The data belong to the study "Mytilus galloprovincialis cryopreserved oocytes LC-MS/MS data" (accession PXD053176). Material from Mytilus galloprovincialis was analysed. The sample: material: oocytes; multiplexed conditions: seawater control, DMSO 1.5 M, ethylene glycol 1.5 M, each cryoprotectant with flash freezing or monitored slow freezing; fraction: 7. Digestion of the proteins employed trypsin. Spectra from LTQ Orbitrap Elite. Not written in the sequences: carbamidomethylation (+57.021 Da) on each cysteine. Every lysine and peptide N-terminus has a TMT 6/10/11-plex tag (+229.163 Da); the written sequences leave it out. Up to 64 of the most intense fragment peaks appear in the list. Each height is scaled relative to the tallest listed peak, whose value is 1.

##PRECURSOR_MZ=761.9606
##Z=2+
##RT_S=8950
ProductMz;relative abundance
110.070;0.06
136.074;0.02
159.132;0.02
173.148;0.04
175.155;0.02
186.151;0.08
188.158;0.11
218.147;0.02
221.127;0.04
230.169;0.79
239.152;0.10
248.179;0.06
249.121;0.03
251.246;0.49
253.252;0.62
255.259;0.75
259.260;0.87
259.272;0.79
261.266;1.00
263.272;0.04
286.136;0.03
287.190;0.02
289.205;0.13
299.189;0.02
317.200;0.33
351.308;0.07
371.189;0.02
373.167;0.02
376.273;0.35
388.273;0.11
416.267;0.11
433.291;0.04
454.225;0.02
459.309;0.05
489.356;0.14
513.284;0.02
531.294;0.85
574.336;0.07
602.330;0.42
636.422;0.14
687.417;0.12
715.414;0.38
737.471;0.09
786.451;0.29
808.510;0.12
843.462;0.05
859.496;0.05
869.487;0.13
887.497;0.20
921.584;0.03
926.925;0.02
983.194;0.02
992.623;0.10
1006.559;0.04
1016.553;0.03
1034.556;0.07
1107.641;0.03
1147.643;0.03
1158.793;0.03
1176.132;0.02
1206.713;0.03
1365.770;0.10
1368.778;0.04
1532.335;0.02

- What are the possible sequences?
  {"SVDALATFIK": "99%"}

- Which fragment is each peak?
  cleaved tag 230.17, int VDA 286.14, a1 289.21, b1 317.20, int DALA 371.19, y1 376.27, a2 388.27, b2 416.27, y2 489.36, b3-18 513.28, b3 531.29, a4 574.34, b4 602.33, y3 636.42, a5 687.42, b5 715.41, y4 737.47, b6 786.45, y5 808.51, a7 859.50, b7-18 869.49, b7 887.50, y6 921.58, y7 992.62, b8-18 1016.55, b8 1034.56, b9 1147.64, y9 1206.71

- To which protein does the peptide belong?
  Endoplasmic reticulum resident protein 44 (MGAL_10B003642, A0A8B6H228), residues 127 to 136.

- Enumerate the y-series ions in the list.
  y1, y2, y3, y4, y5, y6, y7 and y9.

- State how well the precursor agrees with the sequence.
  Calculated m/z: 761.9659; error: -6.9 ppm.